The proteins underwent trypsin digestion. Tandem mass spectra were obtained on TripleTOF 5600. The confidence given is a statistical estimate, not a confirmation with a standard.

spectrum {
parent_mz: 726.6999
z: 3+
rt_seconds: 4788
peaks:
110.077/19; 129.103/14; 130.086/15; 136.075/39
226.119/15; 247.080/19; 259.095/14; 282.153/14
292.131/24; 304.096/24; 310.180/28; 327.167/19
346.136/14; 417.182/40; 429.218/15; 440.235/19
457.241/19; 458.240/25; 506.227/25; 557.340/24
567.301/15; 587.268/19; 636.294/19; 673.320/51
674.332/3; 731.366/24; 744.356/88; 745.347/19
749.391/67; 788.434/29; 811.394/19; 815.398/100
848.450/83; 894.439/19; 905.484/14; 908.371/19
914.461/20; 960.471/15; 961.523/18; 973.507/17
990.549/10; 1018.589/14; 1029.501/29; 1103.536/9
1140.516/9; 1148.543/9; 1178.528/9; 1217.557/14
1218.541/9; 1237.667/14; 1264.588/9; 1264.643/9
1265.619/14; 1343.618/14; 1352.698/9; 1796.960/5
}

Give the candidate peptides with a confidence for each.
1. AGYTDKIVIGMDVAASEFYK (confidence 99%)

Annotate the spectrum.
y(1)-H2O = 129.103 | y(1)-NH3 = 130.086 | imm Y = 136.075 | b(3) = 292.131 | internal-GMD = 304.096 | y(2) = 310.180 | internal-IGMD = 417.182 | y(3) = 457.241 | b(6) = 636.294 | y(5) = 673.320 | b(7)-H2O = 731.366 | y(6) = 744.356 | b(7) = 749.391 | y(7) = 815.398 | b(8) = 848.450 | y(8) = 914.461 | b(9) = 961.523 | y(9) = 1029.501 | y(11) = 1217.557 | b(12) = 1264.643

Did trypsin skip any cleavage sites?
Number missed: 1, directly after K6.

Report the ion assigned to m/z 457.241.
Ion y(3) is the peak at m/z 457.241: the last 3 residues (FYK), charge 1+.

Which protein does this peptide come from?
phosphopyruvate hydratase (LOC109047590, A0A8C1M0H6), residues 275 to 294 (shared; other genes: 9).